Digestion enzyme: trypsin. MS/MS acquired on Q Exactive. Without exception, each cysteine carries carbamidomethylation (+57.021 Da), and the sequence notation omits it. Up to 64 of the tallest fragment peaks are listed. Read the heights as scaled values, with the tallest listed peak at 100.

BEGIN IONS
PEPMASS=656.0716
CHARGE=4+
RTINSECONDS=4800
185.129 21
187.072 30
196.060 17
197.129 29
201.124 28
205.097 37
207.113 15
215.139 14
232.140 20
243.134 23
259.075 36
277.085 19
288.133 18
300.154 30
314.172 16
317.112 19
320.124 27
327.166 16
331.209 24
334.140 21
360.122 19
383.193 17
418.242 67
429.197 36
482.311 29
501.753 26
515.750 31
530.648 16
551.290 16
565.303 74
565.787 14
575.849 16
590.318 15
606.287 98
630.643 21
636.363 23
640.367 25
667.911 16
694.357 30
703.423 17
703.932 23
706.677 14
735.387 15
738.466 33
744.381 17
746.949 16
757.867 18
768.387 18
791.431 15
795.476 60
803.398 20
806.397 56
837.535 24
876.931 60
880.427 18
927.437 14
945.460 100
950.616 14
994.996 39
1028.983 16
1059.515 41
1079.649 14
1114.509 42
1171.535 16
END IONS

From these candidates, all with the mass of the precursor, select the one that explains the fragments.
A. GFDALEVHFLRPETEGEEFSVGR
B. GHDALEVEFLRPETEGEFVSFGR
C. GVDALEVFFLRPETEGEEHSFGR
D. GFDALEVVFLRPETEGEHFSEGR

A - GFDALEVHFLRPETEGEEFSVGR.

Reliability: 0.99
Peak labels:
mz,ion
945.460,y16++
565.303,y5+
418.242,y4+
876.931,y15++
806.397,y21+++
1059.515,y18++
994.996,y17++
205.097,b2+
429.197,internal DALE
300.154,internal DAL
694.357,y6+
320.124,b3+
331.209,y3+
334.140,internal FDA
630.643,y16+++
232.140,y2+
803.398,y14++
744.381,y19+++
314.172,internal ALE
1028.983,b18++
706.677,y18+++